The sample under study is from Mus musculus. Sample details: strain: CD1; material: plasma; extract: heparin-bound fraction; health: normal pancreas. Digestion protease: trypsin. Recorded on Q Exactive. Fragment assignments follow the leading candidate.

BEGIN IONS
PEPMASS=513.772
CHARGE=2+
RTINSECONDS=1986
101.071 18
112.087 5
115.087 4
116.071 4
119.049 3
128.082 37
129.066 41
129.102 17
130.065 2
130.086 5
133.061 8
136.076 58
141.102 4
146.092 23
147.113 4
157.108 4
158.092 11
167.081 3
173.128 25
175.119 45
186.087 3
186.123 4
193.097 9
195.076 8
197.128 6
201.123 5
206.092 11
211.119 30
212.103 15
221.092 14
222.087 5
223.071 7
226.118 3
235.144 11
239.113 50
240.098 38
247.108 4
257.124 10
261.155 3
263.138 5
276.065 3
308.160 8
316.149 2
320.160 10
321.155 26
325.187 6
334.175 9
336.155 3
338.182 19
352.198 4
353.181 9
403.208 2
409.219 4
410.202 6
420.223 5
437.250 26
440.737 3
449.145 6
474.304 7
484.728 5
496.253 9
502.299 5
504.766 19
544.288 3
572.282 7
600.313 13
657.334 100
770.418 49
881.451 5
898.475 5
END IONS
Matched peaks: a1 (101.071), imm. R-NH3 (112.087), imm. Y (136.076), y1-H2O (157.108), y1-NH3 (158.092), y1 (175.119), int GY-CO (193.097), int GY (221.092), int YV-CO (235.144), b2-H2O (239.113), b2-NH3 (240.098), b2 (257.124), int YV (263.138), int GYV (320.160), y2-NH3 (321.155), int IGY (334.175), y2 (338.182), b3-H2O (352.198), b3-NH3 (353.181), b4-H2O (409.219), b4-NH3 (410.202), y3-NH3 (420.223), y3 (437.250), prec-H2O++ (504.766), b5-H2O (572.282), y4 (600.313), y5 (657.334), y6 (770.418), y7-NH3 (881.451), y7 (898.475)
Interpretation: QQIGYVYR - 0.99
Modified residues: none
Molecular formula: C47H71N13O13
Theoretical neutral mass: 1025.5294 Da
Protein match: Histidine-rich glycoprotein (Hrg, Q9ESB3)
Protein positions: 453-460
Neutral mass: 1025.529 Da
Residues whose order the peaks leave open: none